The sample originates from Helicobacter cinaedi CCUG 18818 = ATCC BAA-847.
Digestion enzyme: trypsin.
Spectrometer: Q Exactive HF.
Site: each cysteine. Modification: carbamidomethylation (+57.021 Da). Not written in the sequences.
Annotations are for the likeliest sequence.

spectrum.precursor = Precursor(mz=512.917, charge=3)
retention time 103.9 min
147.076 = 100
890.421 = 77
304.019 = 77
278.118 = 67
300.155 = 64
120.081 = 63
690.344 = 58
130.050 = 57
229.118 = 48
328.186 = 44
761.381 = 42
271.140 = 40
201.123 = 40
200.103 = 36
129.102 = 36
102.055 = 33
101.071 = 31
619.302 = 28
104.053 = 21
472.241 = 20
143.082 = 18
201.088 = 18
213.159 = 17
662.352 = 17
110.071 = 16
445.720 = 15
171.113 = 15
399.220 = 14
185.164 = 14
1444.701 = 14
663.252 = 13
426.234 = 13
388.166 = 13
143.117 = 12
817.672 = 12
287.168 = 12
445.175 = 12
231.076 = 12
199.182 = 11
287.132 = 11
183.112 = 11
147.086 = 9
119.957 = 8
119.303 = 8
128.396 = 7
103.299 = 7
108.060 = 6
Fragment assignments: 147.076 y1 +Q, 278.118 y2 +M, 472.241 b4, 619.302 b5 +F, 690.344 b6 +A, 761.381 b7 +A, 890.421 b8 +E, 445.720 b8^2+, 130.050 y1-17, 388.166 y3-18, 662.352 a6, 143.082 internal-AA, 143.117 internal-VA-28, 171.113 internal-VA, 200.103 internal-AQ, 201.088 internal-AE, 201.123 internal-VE-28, 229.118 internal-VE, 271.140 internal-AAQ, 300.155 internal-AEV, 101.071 Imm-Q, 102.055 Imm-E, 104.053 Imm-M, 120.081 Imm-F
Best hit: KVEDFAAEVAAQMQ (confidence 99%)
Mods: none; Chemical formula: C66H105N17O23S; Intensity explained: 71%; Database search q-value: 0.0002; Protein match: Elongation factor Ts (tsf, A0AAI8QG51); Residues: 342-355; Residues whose order the peaks leave open: K1-D4, V9-Q12